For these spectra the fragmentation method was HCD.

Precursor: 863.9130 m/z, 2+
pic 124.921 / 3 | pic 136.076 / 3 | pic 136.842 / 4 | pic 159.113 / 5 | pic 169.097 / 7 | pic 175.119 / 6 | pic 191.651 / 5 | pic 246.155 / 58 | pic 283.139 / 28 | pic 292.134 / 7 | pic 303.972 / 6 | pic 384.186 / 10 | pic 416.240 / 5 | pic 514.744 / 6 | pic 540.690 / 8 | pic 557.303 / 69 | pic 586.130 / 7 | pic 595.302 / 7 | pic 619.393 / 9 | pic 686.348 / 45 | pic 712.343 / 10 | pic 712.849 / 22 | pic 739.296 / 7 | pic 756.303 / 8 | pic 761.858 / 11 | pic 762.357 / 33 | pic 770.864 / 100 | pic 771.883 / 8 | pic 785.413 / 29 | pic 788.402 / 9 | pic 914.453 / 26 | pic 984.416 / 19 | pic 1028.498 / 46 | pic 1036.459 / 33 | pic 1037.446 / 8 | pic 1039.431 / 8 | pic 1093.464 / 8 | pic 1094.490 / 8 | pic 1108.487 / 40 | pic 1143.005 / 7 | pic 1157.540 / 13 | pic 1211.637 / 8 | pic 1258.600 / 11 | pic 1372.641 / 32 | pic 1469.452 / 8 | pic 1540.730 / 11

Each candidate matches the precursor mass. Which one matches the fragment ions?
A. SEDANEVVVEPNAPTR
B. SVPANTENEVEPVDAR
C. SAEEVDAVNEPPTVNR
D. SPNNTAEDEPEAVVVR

Option B: SVPANTENEVEPVDAR.

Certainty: high
Peak assignments: y1 (175.119), y2 (246.155), y5 (557.303), y6 (686.348), y7 (785.413), y8 (914.453), y9 (1028.498), y9^2+ (514.744), y10 (1157.540), y11 (1258.600), y12 (1372.641), y14 (1540.730), y14^2+ (770.864), y14-H2O^2+ (761.858), y14-NH3^2+ (762.357), b2-H2O (169.097), a2 (159.113), int(PAN) (283.139), int(PANT) (384.186)